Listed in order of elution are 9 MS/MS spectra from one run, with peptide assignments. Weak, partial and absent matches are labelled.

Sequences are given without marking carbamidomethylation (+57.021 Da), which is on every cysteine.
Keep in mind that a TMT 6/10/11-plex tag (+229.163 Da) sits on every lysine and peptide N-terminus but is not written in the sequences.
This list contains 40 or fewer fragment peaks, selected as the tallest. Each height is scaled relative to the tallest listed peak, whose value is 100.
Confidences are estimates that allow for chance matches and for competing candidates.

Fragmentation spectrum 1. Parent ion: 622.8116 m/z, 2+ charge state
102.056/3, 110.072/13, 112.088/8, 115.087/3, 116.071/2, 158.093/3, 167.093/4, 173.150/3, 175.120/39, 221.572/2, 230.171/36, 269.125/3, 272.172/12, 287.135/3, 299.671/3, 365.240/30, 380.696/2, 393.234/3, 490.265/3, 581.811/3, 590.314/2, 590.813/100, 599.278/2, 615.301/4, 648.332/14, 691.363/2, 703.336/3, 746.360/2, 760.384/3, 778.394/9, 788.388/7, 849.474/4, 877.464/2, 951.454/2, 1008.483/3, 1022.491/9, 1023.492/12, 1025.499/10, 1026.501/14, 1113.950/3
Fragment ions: 175.120 (y1 +R); 490.265 (y4 +SVE); 648.332 (y6 +GT); 393.234 (b1 +Y); 158.093 (y1-NH3); 287.135 (y2-NH3); 788.388 (y8-CH4SO); 590.314 (b4-CH4SO); 691.363 (b5-CH4SO); 778.394 (b6-CH4SO); 877.464 (b7-CH4SO); 365.240 (a1); 590.813 (prec-CH4SO++); 102.056 (imm. E); 112.088 (imm. R-NH3); 230.171 (whole tag)
Best candidate: YGM(+15.99)GTSVER
Confidence: fair
Not ruled out: none found

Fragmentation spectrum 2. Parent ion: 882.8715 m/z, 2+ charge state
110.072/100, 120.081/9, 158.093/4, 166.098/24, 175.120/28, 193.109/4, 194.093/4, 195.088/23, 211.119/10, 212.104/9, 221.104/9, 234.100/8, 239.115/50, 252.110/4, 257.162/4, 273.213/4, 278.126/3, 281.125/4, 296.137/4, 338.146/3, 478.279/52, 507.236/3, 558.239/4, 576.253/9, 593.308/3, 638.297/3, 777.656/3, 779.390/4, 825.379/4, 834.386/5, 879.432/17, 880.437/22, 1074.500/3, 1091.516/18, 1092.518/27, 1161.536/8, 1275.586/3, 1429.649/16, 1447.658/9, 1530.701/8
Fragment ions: -
Best candidate: no confident match

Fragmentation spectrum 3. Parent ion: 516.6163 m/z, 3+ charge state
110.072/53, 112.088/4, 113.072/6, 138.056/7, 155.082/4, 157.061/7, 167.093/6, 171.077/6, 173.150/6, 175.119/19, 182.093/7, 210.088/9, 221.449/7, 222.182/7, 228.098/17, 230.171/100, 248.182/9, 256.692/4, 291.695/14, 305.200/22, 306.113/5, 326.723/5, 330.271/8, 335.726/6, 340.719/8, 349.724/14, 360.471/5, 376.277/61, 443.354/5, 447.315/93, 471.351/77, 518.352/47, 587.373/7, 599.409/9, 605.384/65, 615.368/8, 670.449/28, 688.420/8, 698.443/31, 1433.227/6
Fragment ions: -
Best candidate: no reliable match

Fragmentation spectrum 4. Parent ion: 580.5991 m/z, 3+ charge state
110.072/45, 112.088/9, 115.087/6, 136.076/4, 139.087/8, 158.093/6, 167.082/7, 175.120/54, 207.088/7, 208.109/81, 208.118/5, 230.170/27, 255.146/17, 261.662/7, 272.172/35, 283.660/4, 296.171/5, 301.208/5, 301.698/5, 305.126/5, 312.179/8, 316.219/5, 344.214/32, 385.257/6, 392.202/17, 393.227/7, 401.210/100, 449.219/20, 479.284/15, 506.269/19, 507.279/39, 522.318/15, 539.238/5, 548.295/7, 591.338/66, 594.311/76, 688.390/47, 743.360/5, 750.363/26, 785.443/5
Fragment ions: -
Best candidate: no reliable match

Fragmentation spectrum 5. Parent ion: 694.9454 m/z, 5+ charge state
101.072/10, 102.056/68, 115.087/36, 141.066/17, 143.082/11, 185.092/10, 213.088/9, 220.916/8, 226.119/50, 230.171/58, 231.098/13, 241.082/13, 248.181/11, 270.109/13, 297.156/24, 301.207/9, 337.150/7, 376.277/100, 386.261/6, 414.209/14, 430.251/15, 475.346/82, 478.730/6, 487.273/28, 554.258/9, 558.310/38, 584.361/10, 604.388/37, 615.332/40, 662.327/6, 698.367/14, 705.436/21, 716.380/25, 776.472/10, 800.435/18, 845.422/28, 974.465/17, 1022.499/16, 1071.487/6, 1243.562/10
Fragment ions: -
Best candidate: no reliable match

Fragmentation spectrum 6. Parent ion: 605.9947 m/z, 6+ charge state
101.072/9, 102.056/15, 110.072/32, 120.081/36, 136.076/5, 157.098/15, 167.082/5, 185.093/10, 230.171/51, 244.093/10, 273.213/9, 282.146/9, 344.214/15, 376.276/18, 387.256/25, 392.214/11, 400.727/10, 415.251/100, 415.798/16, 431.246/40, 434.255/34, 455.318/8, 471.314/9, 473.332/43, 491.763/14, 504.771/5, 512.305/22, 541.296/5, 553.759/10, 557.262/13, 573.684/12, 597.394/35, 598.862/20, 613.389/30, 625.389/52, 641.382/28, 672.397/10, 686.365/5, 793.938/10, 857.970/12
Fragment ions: -
Best candidate: unknown

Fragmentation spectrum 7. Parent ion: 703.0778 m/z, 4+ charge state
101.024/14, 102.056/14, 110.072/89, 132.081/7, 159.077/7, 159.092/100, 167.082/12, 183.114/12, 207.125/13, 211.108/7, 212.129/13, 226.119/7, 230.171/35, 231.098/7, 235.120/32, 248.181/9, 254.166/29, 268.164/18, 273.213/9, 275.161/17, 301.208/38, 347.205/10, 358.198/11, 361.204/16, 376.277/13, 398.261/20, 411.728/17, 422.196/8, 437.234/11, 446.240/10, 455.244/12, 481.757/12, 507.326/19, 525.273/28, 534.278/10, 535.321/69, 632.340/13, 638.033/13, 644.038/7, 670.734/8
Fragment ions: -
Best candidate: no confident match

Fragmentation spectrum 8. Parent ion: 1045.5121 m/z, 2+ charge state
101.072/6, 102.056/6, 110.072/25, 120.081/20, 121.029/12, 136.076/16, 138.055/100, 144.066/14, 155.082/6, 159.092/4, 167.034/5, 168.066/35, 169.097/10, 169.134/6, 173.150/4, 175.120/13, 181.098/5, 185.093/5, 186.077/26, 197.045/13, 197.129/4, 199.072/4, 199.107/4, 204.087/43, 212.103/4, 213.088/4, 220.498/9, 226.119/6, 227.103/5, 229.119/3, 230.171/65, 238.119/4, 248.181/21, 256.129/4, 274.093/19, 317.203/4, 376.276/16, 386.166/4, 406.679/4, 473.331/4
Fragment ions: -
Best candidate: no peptide assigned

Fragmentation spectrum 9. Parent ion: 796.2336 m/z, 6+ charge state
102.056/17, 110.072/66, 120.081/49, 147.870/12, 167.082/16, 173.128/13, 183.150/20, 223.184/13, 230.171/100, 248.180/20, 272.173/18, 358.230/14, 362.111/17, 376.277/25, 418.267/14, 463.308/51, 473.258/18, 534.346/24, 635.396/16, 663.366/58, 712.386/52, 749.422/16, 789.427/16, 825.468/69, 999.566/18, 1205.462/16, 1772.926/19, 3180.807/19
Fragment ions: -
Best candidate: unidentified

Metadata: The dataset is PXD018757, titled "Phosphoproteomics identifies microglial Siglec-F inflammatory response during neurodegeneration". Source species: Mus musculus. Recorded for this sample: method: TMT labelled, phosphopeptide enrichment, LC-MS/MS. The digest was prepared with trypsin. The fragmentation method was HCD.